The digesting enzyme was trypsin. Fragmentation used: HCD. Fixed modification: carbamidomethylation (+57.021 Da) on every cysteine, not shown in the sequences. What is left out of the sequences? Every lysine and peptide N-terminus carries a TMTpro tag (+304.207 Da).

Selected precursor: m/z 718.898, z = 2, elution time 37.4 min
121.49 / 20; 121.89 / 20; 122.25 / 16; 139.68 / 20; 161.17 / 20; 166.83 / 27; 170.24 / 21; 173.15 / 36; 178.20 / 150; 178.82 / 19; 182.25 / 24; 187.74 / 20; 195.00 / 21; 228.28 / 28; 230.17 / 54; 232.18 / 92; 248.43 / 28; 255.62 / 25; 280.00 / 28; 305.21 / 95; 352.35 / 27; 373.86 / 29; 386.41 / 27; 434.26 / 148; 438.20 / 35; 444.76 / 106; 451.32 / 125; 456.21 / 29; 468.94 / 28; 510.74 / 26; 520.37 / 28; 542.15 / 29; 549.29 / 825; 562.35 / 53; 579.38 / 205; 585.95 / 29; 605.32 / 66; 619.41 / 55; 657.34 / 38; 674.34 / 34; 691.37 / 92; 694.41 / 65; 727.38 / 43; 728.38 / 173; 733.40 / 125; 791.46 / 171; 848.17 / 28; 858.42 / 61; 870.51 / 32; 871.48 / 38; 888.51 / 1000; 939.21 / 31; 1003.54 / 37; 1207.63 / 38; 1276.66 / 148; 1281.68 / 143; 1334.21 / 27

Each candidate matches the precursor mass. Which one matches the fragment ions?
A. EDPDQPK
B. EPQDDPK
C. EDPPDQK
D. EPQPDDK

Candidate C: EDPPDQK. Number of matched b and y ions: 7 for A, 3 for B, 10 for C and 3 for D.

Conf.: 99%
Assigned peaks:
whole tag	305.21
b1	434.26
int. PPDQ	438.20
y5++	444.76
y1	451.32
b2	549.29
y2-NH3	562.35
y2	579.38
y3	694.41
y4	791.46
b5	858.42
y5-H2O	870.51
y5-NH3	871.48
y5	888.51
y6	1003.54